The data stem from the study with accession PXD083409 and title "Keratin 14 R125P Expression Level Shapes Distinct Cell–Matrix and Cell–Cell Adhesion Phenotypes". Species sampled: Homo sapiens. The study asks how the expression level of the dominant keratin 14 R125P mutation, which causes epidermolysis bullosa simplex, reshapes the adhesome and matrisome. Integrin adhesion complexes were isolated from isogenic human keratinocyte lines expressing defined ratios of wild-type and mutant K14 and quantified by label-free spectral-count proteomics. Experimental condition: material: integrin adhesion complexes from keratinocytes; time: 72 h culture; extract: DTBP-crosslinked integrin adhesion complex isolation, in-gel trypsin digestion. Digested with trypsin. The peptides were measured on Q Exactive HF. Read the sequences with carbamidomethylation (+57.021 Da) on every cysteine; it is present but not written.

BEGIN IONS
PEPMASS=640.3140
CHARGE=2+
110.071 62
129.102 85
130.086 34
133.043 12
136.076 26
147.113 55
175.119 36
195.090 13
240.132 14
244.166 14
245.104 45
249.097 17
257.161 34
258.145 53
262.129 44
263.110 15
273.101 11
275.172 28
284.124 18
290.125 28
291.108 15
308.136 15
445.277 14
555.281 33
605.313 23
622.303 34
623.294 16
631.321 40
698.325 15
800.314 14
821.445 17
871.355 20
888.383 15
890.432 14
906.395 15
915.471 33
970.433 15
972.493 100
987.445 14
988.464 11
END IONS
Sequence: (+42.01)-QHGPNVCAVQK, probability 0.70
Precursor neutral mass: 1278.613 Da
Peak identities:
* 110.071 = imm. H
* 129.102 = y1-H2O
* 130.086 = y1-NH3
* 133.043 = imm. C(cam)
* 147.113 = y1
* 257.161 = y2-H2O
* 258.145 = y2-NH3
* 275.172 = y2
* 290.125 = b2-H2O
* 291.108 = b2-NH3
* 308.136 = b2
* 445.277 = y4
* 555.281 = y10^2
* 605.313 = y5
* 888.383 = b8-H2O
* 906.395 = b8
* 915.471 = y8
* 972.493 = y9
* 987.445 = b9-H2O